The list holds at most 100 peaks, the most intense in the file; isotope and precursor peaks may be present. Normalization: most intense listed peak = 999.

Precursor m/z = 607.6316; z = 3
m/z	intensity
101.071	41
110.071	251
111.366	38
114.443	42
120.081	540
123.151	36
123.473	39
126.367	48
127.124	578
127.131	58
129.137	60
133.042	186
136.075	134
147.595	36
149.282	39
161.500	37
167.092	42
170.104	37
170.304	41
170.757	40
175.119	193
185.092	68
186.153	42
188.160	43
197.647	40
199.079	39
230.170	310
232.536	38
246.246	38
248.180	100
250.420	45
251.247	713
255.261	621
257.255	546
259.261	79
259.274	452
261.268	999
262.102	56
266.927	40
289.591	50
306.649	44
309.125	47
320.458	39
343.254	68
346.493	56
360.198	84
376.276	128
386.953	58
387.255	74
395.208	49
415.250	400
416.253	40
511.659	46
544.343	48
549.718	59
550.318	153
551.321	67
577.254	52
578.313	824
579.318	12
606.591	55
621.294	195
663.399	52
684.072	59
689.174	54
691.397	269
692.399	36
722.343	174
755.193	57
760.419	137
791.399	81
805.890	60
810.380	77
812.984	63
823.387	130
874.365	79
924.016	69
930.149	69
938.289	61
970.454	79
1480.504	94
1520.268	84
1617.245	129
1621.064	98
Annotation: 175.119 (y1), 360.198 (y3), 621.294 (y6), 722.343 (y7), 823.387 (y8), 970.454 (y9), 415.250 (b2), 578.313 (b3), 691.397 (b4), 387.255 (a2), 550.318 (a3), 663.399 (a4), 262.102 (int SSS), 101.071 (imm. Q), 120.081 (imm. F), 133.042 (imm. C(cam)), 136.075 (imm. Y), 230.170 (tag ion), 127.124 (reporter), 127.131 (reporter), 129.137 (reporter), 416.253 (b2 13C), 551.321 (a3 13C), 579.318 (b3 13C), 692.399 (b4 13C)
Potential peptides:
#1 [+229.1629]-GQYIC[+57.0215]FTTSSSGQR (confidence 99%)
Modified residues: a TMT 6/10/11-plex tag on the N-terminus and carbamidomethylation on C5
Precursor mass error: +0.2 ppm
Intensity explained: 41%
Source protein: Neuronal cell adhesion molecule (MGAL_10B040741, A0A8B6CBW5)
Protein's organism: Mytilus galloprovincialis
Residues the ladder does not order: G1-Q2, G12-Q13

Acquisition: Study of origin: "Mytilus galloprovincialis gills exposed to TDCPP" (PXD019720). Sample organism: Mytilus galloprovincialis. Recorded for this sample: run type: fraction series; material: gills; mixed conditions: control, solvent control (acetone) and TDCPP 10 µg/L at 7 and 28 days; extract: high pH reversed-phase peptide fraction; fraction: fraction 6. Protease: trypsin. Data acquired on LTQ Orbitrap Elite.